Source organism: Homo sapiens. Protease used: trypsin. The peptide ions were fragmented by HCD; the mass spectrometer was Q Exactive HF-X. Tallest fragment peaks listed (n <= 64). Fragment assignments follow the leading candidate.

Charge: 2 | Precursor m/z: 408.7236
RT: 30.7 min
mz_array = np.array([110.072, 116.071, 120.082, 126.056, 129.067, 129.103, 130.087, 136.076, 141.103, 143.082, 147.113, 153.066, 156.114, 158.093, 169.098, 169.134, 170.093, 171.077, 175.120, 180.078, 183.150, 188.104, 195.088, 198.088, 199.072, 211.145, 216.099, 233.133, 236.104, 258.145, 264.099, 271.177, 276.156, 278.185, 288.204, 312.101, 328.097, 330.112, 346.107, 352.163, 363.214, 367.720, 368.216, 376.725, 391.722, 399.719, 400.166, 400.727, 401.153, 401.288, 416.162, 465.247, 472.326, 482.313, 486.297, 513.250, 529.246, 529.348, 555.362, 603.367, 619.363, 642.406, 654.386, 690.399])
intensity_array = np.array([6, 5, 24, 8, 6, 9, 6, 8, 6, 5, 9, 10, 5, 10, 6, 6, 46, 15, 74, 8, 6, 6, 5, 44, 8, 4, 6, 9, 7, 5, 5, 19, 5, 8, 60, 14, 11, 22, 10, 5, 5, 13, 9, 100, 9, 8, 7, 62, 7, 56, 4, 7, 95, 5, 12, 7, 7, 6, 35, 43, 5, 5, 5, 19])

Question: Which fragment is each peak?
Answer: 175.120 is y1 +R, 288.204 is y2 +L, 401.288 is y3 +I, 416.162 is b4, 529.246 is b5 +I, 158.093 is y1-NH3, 271.177 is y2-NH3, 352.163 is b4-CH4SO, 465.247 is b5-CH4SO, 376.725 is prec-CH4SO(2+), 399.719 is prec-H2O(2+)

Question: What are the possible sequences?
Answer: GPM[+15.9949]NILR, 85%